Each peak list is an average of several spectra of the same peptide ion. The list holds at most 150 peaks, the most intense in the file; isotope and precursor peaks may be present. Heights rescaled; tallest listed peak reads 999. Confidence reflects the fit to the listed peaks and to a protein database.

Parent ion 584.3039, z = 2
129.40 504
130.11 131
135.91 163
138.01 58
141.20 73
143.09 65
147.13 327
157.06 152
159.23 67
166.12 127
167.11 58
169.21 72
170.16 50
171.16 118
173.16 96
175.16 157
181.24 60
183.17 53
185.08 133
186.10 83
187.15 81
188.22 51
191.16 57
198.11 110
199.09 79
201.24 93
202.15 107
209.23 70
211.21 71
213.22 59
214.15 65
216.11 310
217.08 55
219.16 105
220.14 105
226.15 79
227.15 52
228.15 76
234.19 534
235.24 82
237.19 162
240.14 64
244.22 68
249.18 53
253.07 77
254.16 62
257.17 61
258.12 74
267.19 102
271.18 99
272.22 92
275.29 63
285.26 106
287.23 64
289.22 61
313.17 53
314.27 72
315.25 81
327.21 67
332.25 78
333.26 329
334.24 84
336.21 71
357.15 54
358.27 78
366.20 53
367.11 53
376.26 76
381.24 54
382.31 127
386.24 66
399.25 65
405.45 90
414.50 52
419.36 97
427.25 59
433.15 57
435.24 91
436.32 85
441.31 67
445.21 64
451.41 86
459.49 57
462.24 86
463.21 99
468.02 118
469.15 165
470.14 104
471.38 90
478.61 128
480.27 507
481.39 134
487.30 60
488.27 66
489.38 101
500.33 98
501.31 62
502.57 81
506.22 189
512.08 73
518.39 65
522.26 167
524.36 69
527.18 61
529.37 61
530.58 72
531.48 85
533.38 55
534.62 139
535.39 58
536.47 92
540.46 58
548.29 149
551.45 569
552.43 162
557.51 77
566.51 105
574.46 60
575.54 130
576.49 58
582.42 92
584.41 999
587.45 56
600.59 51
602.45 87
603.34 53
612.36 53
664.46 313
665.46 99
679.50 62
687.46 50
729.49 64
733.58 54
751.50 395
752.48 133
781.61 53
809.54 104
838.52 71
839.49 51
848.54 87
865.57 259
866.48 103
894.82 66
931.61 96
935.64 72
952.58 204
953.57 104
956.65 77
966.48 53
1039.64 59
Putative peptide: AGSSNSIAFVSK [99%]
Modifications: none; Formula: C50H82N14O18; Matched intensity: 30%
Annotated peaks: 551.45 [y5]; 234.19 [y2]; 480.27 [y4]; 751.50 [y7]; 333.26 [y3]; 147.13 [y1]; 664.46 [y6]; 216.11 [b3]; 865.57 [y8]; 952.58 [y9]; 552.43 [y5 isotope]; 481.39 [y4 isotope]; 752.48 [y7 isotope]; 575.54 [parent-18^2]; 198.11 [b3-18]; 953.57 [y9 isotope]; 866.48 [y8 isotope]; 665.46 [y6 isotope]; 315.25 [y3-18]; 399.25 [b5-18]; 1039.64 [y10]; 533.38 [y5-18]

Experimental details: The analysed material came from Zea mays. Method used for fragmentation: HCD. Expect fragment mass errors of up to 0.5 m/z.